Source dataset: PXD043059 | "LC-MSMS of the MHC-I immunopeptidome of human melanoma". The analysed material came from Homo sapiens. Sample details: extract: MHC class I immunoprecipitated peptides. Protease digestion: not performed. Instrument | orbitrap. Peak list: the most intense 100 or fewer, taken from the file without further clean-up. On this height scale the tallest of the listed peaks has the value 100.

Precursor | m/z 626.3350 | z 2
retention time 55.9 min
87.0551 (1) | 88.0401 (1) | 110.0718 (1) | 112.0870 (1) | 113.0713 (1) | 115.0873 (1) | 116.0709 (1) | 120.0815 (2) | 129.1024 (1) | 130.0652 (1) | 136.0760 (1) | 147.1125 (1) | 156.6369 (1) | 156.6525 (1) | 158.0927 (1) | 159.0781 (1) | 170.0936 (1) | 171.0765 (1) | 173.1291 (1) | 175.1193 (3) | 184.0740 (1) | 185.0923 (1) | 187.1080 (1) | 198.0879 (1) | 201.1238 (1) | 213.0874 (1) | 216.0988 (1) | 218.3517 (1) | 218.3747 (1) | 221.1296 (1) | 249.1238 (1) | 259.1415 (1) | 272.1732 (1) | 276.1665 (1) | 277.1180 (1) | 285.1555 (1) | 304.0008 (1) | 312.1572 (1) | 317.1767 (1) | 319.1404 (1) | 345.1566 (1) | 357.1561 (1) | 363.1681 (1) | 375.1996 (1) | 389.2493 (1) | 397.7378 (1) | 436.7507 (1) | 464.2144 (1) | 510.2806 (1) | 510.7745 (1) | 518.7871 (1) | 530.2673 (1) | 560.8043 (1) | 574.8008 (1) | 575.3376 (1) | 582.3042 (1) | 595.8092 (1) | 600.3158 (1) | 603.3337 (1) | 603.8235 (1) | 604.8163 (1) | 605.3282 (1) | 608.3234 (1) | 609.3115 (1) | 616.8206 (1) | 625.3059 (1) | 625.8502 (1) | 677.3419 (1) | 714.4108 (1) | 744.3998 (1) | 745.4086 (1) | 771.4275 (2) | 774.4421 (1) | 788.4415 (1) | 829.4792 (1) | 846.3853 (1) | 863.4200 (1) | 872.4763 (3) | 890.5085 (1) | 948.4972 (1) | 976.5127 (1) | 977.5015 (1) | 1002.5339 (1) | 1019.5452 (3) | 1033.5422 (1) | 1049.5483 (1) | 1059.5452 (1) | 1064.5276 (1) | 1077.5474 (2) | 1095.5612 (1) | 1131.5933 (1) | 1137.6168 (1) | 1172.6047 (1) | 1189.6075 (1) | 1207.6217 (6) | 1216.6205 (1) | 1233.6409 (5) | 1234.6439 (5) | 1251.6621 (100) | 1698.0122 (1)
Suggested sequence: NTFTGRWLTR - uncertain
Interpreted peaks:
m/z 1251.66: precursor
m/z 872.48: y7-NH3
m/z 175.12: y1
m/z 1019.55: y8-NH3
m/z 771.43: y6-NH3
m/z 120.08: immonium F
m/z 1077.55: b9
m/z 216.10: b2
m/z 575.34: y4
m/z 976.51: b8
m/z 1049.55: a9
m/z 1137.62: y9
m/z 112.09: immonium R-NH3
m/z 198.09: b2-H2O
m/z 276.17: y2
m/z 259.14: y2-NH3
m/z 1059.55: b9-H2O
m/z 363.17: b3
m/z 87.06: a1
m/z 158.09: y1-NH3
m/z 677.34: b6
m/z 518.79: y8++
m/z 389.25: y3
m/z 863.42: b7
m/z 345.16: b3-H2O
m/z 788.44: y6
m/z 846.39: b7-NH3
m/z 464.21: b4
m/z 510.28: y8-NH3++
m/z 530.27: b9-H2O++
m/z 714.41: y5-NH3
m/z 560.80: y9-NH3++